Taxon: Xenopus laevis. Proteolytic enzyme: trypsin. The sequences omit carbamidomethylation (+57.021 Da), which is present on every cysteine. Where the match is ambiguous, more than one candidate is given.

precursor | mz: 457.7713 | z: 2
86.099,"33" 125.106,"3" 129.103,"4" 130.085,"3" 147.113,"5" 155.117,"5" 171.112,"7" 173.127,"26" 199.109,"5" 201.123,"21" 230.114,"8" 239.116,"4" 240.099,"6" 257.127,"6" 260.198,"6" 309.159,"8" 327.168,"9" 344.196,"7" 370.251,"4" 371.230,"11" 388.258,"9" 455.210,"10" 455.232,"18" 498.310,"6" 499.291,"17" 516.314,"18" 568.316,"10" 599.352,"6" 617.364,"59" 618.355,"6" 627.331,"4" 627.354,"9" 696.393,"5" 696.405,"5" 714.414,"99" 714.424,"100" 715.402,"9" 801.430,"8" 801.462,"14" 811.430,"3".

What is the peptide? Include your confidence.
LSPTQQLK [99%]

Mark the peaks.
y1 147.113
y2 260.198
y3 388.258
y4 516.314
y5 617.364
y6 714.414
y7 801.462
b2 201.123
y1-H2O 129.103
y1-NH3 130.085
y3-H2O 370.251
y3-NH3 371.230
y4-H2O 498.310
y4-NH3 499.291
y5-H2O 599.352
y6-H2O 696.405
a2 173.127
int(PT-CO) 171.112
int(PT) 199.109
int(TQ) 230.114
int(QQ) 257.127
int(PTQ-H2O) 309.159
int(PTQ) 327.168
int(PTQQ) 455.232
int(PTQQL) 568.316
Imm-L/I 86.099